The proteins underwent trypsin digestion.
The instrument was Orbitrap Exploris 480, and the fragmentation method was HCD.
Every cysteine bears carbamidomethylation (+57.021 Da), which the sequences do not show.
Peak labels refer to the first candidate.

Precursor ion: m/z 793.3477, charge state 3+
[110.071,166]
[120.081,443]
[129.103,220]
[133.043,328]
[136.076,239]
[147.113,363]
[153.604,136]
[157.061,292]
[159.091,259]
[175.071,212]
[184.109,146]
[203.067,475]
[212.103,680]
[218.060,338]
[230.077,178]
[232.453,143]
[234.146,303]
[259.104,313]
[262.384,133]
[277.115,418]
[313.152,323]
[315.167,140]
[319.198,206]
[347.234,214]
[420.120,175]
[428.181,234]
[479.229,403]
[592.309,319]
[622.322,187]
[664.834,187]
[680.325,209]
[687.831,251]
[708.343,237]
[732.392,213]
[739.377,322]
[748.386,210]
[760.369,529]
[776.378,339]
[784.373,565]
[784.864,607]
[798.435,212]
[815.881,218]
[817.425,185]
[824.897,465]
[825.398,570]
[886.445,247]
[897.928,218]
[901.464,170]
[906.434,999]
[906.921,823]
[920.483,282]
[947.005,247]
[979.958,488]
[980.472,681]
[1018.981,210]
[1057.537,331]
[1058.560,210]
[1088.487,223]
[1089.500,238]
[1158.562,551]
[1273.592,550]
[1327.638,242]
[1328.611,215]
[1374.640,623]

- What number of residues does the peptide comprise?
  20 residues.

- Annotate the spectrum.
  {"imm(H)": 110.071, "imm(F)": 120.081, "y1-H2O": 129.103, "imm(C(cam))": 133.043, "imm(Y)": 136.076, "y1": 147.113, "imm(W)": 159.091, "a2": 175.071, "b2": 203.067, "y2": 234.146, "internal-TAAA": 315.167, "y3": 347.234, "b4": 420.120, "y11²⁺": 622.322, "y13²⁺": 760.369, "y14-H2O²⁺": 815.881, "y14²⁺": 824.897, "y14²⁺ iso1": 825.398, "y15-NH3²⁺": 897.928, "y15²⁺": 906.434, "y9": 920.483, "y16²⁺": 979.958, "y10": 1057.537, "y18²⁺": 1088.487}

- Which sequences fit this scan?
  SDGCFYEFEWHTAAACVLSK - almost certain

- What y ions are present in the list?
  y1, y2, y3, y9, y10, y11, y13, y14, y15, y16 and y18.

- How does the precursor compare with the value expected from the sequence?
  The mass error is +2.9 ppm, as the calculated m/z is 793.3454.